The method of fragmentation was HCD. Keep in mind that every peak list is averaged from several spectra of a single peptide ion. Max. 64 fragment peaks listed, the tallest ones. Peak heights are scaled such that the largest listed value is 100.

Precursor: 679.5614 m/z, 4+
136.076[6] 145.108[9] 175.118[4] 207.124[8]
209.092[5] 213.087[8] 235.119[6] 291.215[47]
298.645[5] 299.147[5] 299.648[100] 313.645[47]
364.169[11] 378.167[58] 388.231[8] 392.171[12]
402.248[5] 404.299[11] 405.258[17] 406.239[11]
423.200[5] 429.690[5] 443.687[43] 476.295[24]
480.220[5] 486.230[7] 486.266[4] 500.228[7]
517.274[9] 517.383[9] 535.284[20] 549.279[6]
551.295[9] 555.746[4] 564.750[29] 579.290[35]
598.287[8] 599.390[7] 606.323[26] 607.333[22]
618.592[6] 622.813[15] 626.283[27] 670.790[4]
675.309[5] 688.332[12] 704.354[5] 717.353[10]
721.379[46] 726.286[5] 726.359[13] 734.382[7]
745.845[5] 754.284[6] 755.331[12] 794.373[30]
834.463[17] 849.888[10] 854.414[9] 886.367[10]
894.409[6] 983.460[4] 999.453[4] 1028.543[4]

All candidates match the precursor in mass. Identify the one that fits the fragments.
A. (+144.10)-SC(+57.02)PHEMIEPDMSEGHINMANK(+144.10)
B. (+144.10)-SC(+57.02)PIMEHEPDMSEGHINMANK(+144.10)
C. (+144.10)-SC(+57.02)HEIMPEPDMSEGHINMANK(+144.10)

Choice A ((+144.10)-SC(+57.02)PHEMIEPDMSEGHINMANK(+144.10)). b and y ion matches: 23 for A, 18 for B and 18 for C.

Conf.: 99%
Annotation: 145.108 = cleaved tag; 207.124 = internal-PH-CO; 213.087 = internal-PD; 235.119 = internal-PH; 291.215 = y1; 313.645 = b4++; 378.167 = b5++; 388.231 = y2-NH3; 392.171 = b2; 405.258 = y2; 443.687 = b6++; 476.295 = y3; 486.266 = y7++; 500.228 = b7++; 555.746 = b8-H2O++; 564.750 = b8++; 598.287 = a4; 607.333 = y4; 622.813 = y10++; 626.283 = b4; 670.790 = b10++; 675.309 = parent-NH3++++; 688.332 = y11++; 704.354 = y5-NH3; 721.379 = y5; 745.845 = y12++; 755.331 = b5; 794.373 = y13++; 834.463 = y6; 849.888 = y14-H2O++; 886.367 = b6; 999.453 = b7; 1028.543 = y8